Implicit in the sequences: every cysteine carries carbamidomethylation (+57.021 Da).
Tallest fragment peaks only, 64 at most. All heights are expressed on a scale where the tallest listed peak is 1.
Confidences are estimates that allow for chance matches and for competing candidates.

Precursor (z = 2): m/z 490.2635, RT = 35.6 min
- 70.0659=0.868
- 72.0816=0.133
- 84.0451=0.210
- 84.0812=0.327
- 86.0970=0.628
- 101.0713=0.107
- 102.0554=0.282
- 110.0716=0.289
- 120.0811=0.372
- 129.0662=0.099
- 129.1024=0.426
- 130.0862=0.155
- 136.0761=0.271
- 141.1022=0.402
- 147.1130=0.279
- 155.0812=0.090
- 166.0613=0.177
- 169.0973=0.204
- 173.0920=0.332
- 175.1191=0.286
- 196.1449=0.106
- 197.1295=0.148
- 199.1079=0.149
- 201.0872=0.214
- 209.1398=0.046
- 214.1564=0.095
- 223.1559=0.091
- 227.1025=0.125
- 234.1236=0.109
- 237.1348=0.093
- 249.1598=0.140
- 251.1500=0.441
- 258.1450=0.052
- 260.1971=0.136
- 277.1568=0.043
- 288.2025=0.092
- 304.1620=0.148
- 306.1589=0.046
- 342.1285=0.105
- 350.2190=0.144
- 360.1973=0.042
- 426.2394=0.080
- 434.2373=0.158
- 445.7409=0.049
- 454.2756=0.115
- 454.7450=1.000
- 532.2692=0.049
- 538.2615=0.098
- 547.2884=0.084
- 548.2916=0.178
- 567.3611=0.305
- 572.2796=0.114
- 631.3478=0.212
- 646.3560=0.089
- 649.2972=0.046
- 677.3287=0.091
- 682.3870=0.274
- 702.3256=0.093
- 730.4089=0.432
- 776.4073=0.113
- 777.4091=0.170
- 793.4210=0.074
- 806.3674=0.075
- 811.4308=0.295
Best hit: APEDLGHLK - high, 99%
PTMs: none
Monoisotopic mass: 978.5134 Da
Bond coverage: 7 of 8
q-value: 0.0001
From protein: Solute carrier organic anion transporter family member 74D (Oatp74D, Q9VVH9)
Location: 84-92
Precursor neutral mass: 978.512 Da
Residues whose order the peaks leave open: G6-H7
Peak identities: {"y1": 147.1130, "y2": 260.1971, "y4": 454.2756, "y5": 567.3611, "y6": 682.3870, "y7": 811.4308, "y8(2+)": 454.7450, "b2": 169.0973, "y1-18": 129.1024, "y1-17": 130.0862, "y7-18": 793.4210, "y8-18(2+)": 445.7409, "b7-18": 702.3256, "a2": 141.1022, "int PE-28": 199.1079, "int HL-28": 223.1559, "int PE": 227.1025, "int HL": 251.1500, "int PED": 342.1285, "int PEDLGH": 649.2972, "imm(P)": 70.0659, "imm(E-18)": 84.0451, "imm(K-17)": 84.0812, "imm(L/I)": 86.0970, "imm(E)": 102.0554, "imm(H)": 110.0716}

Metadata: The analysed material came from Drosophila melanogaster. Conditions of this sample: material: flight muscle. Cleavage enzyme: trypsin. Tandem mass spectra were obtained on Q Exactive HF by means of HCD fragmentation.